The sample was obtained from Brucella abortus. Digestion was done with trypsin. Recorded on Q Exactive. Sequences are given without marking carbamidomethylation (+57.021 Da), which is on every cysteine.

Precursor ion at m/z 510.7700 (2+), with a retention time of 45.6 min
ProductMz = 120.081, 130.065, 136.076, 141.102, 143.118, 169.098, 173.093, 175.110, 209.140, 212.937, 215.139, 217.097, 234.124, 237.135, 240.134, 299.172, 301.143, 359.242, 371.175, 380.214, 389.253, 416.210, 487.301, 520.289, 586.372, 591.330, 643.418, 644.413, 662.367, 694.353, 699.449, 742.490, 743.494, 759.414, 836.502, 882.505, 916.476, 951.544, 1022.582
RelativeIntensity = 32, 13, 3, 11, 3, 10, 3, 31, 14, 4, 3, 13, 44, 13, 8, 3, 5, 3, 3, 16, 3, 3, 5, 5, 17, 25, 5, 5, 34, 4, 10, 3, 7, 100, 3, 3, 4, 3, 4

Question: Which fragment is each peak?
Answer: y(3) 389.25, y(4) 520.29, y(5) 591.33, y(6) 662.37, y(7) 759.41, y(7)^2 380.21, a(2) 234.12, PA-CO internal 141.10, PA internal 169.10, IT internal 215.14, PAA internal 240.13, PAAM internal 371.18, immonium F 120.08

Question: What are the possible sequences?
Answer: NFPAAMITR
Match probability: 0.99

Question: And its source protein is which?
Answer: GabD, succinate-semialdehyde dehydrogenase (gabD, Q57BN6), residues 158 to 166.